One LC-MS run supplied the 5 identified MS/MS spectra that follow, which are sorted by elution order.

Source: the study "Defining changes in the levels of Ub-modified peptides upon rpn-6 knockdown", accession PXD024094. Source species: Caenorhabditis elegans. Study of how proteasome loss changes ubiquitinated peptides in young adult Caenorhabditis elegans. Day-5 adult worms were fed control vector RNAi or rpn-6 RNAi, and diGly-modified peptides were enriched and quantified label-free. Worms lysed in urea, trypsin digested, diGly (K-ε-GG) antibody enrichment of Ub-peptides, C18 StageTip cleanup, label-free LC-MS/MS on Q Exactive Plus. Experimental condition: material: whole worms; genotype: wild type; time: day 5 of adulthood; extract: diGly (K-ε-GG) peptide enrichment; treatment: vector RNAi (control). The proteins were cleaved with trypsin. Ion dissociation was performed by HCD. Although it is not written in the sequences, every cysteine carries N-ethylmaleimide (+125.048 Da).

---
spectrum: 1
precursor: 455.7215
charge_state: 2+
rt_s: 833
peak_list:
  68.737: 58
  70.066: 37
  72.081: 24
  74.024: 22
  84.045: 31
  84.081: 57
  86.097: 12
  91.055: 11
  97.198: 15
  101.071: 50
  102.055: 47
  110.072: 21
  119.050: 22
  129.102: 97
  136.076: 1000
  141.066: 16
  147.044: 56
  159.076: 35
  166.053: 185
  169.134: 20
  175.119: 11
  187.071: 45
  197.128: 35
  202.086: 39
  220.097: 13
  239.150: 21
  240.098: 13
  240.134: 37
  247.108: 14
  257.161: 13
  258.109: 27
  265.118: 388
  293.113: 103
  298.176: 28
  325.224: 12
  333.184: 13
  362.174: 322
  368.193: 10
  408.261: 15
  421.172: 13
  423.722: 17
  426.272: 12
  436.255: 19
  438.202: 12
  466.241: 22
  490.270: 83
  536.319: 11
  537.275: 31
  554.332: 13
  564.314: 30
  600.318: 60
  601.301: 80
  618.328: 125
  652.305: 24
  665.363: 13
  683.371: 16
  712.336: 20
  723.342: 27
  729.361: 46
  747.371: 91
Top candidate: YEQKPVM(+15.99)
Certainty: almost certain
Peak annotations: 166.053 = y1; 265.118 = y2; 362.174 = y3; 490.270 = y4; 618.328 = y5; 747.371 = y6; 293.113 = b2; 421.172 = b3; 298.176 = y3-CH4SO; 426.272 = y4-CH4SO; 554.332 = y5-CH4SO; 601.301 = y5-NH3; 683.371 = y6-CH4SO; 729.361 = y6-H2O; 423.722 = p-CH4SO²⁺; 169.134 = PV-CO internal; 197.128 = PV internal; 240.098 = EQ-H2O internal; 257.161 = QK internal; 258.109 = EQ internal; 325.224 = KPV internal; 70.066 = immonium P; 72.081 = immonium V; 84.045 = immonium E-H2O; 84.081 = immonium K-NH3; 101.071 = immonium Q; 102.055 = immonium E; 136.076 = immonium Y

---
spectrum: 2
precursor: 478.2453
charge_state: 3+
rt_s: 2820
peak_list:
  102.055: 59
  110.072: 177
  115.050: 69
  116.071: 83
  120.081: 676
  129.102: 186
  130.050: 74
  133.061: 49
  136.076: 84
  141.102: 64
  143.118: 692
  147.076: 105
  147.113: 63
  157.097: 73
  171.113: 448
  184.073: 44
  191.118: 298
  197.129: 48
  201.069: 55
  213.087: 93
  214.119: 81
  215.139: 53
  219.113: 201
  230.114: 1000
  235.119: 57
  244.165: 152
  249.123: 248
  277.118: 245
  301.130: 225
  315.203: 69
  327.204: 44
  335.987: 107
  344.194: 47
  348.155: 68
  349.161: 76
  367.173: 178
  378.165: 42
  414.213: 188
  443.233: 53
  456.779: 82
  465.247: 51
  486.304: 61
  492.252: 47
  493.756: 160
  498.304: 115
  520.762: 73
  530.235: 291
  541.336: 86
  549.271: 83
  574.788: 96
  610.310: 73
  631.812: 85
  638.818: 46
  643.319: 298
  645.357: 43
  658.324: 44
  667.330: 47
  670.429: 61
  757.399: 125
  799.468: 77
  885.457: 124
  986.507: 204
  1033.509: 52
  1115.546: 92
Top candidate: VAFETK(+114.04)IYHPN
Certainty: almost certain
Peak annotations: 133.061 = y1; 230.114 = y2; 367.173 = y3; 530.235 = y4; 643.319 = y5; 885.457 = y6; 443.233 = y6²⁺; 986.507 = y7; 493.756 = y7²⁺; 1115.546 = y8; 631.812 = y9²⁺; 667.330 = y10²⁺; 171.113 = b2; 115.050 = y1-H2O; 213.087 = y2-NH3; 349.161 = y3-H2O; 549.271 = y8-H2O²⁺; 658.324 = y10-H2O²⁺; 143.118 = a2; 191.118 = AF-CO internal; 219.113 = AF internal; 235.119 = HP internal; 249.123 = FE-CO internal; 277.118 = FE internal; 301.130 = YH internal; 344.194 = TK(+114.04) internal; 348.155 = AFE internal; 378.165 = FET internal; 414.213 = IYH internal; 102.055 = immonium E; 110.072 = immonium H; 120.081 = immonium F; 136.076 = immonium Y

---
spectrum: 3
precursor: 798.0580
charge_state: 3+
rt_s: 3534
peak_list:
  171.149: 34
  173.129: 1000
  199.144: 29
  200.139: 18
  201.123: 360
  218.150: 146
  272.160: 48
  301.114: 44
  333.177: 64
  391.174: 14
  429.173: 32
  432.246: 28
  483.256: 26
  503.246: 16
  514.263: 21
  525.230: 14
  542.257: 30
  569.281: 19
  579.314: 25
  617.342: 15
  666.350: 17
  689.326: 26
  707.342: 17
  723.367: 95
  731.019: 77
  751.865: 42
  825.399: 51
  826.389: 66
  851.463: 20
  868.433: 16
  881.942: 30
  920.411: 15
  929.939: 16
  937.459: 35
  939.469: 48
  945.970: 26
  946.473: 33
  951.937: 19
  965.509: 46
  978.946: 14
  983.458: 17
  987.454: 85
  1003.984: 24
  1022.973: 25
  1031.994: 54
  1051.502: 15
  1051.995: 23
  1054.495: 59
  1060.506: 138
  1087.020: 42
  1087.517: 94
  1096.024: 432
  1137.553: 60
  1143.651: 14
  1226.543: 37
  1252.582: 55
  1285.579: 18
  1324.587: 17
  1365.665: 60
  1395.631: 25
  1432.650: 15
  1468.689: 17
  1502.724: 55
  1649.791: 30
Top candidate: TVAGGDQIFHLDGDNKGSFVDAK isolated at M+1
Certainty: almost certain
Peak annotations: 218.150 = y2; 333.177 = y3; 432.246 = y4; 579.314 = y5; 666.350 = y6; 723.367 = y7; 851.463 = y8; 965.509 = y9; 483.256 = y9²⁺; 1137.553 = y11; 569.281 = y11²⁺; 1252.582 = y12; 1365.665 = y13; 1502.724 = y14; 751.865 = y14²⁺; 1649.791 = y15; 825.399 = y15²⁺; 881.942 = y16²⁺; 945.970 = y17²⁺; 1031.994 = y19²⁺; 1060.506 = y20²⁺; 707.342 = y20³⁺; 1096.024 = y21²⁺; 731.019 = y21³⁺; 201.123 = b2; 272.160 = b3; 1087.517 = b21²⁺; 200.139 = y2-H2O; 937.459 = y17-NH3²⁺; 1051.502 = y20-H2O²⁺; 1051.995 = y20-NH3²⁺; 1087.020 = y21-H2O²⁺; 826.389 = b16-NH3²⁺; 173.129 = a2; 301.114 = GDQ internal; 946.473 = y17²⁺ M+1

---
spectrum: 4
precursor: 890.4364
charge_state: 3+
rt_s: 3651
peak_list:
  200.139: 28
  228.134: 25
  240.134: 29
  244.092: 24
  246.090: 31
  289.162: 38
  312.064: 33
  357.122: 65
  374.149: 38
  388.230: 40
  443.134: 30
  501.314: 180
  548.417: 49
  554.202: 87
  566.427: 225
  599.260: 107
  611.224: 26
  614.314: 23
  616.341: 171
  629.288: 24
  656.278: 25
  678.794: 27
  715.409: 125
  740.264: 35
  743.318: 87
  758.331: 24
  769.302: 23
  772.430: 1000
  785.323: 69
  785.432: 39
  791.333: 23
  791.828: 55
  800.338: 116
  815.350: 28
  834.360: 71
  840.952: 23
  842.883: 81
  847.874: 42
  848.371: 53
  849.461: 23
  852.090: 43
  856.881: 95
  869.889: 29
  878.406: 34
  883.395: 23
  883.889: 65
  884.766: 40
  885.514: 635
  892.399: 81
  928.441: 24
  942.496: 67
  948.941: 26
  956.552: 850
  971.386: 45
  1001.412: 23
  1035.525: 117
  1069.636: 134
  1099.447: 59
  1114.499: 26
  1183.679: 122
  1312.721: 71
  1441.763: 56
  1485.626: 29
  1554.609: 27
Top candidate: CQK(+114.04)GEGEQKEENIAIGVDLVNR isolated at M+1
Certainty: almost certain
Peak annotations: 289.162 = y2; 388.230 = y3; 501.314 = y4; 616.341 = y5; 715.409 = y6; 772.430 = y7; 885.514 = y8; 956.552 = y9; 1069.636 = y10; 1183.679 = y11; 1312.721 = y12; 1441.763 = y13; 785.432 = y14²⁺; 849.461 = y15²⁺; 942.496 = y17²⁺; 1035.525 = y19²⁺; 357.122 = b2; 599.260 = b3; 656.278 = b4; 785.323 = b5; 971.386 = b7; 1099.447 = b8; 678.794 = b10²⁺; 1485.626 = b11; 743.318 = b11²⁺; 800.338 = b12²⁺; 856.881 = b13²⁺; 892.399 = b14²⁺; 948.941 = b15²⁺; 840.952 = y15-NH3²⁺; 791.333 = b12-H2O²⁺; 791.828 = b12-NH3²⁺; 847.874 = b13-H2O²⁺; 848.371 = b13-NH3²⁺; 883.395 = b14-H2O²⁺; 883.889 = b14-NH3²⁺; 200.139 = NI-CO internal; 228.134 = NI internal; 244.092 = EN internal

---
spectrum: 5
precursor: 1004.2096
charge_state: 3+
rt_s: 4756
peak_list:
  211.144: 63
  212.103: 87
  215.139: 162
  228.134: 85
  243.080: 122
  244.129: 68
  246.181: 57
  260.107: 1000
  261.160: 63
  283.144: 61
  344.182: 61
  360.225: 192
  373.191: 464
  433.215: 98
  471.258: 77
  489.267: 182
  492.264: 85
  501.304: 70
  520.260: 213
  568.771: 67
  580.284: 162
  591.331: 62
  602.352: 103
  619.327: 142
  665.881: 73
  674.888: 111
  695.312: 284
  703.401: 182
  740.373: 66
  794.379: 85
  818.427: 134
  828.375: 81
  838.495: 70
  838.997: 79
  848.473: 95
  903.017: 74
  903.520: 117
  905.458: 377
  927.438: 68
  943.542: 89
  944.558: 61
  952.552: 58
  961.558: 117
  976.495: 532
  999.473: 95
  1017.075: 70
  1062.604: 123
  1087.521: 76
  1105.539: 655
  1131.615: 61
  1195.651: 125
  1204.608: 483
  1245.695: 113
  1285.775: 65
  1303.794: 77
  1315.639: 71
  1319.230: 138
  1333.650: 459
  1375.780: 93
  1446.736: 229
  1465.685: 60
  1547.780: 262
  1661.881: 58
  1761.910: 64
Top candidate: MQIFVKTLTGKTITLEVEASDTIENVK isolated at M+2
Certainty: highly likely
Peak annotations: 246.181 = y2; 360.225 = y3; 489.267 = y4; 602.352 = y5; 703.401 = y6; 818.427 = y7; 905.458 = y8; 976.495 = y9; 1105.539 = y10; 1204.608 = y11; 1333.650 = y12; 1446.736 = y13; 1547.780 = y14; 1761.910 = y16; 1131.615 = y21²⁺; 1195.651 = y22²⁺; 260.107 = b2; 373.191 = b3; 520.260 = b4; 619.327 = b5; 848.473 = b7; 961.558 = b8; 1062.604 = b9; 674.888 = b12²⁺; 838.495 = b15²⁺; 903.017 = b16²⁺; 952.552 = b17²⁺; 1017.075 = b18²⁺; 471.258 = y4-H2O; 1087.521 = y10-H2O; 1315.639 = y12-H2O; 243.080 = b2-NH3; 943.542 = b8-H2O; 665.881 = b12-H2O²⁺; 492.264 = a4; 591.331 = a5; 215.139 = TL internal; 261.160 = IF internal; 344.182 = TLE internal; 838.997 = b15²⁺ M+1; 903.520 = b16²⁺ M+1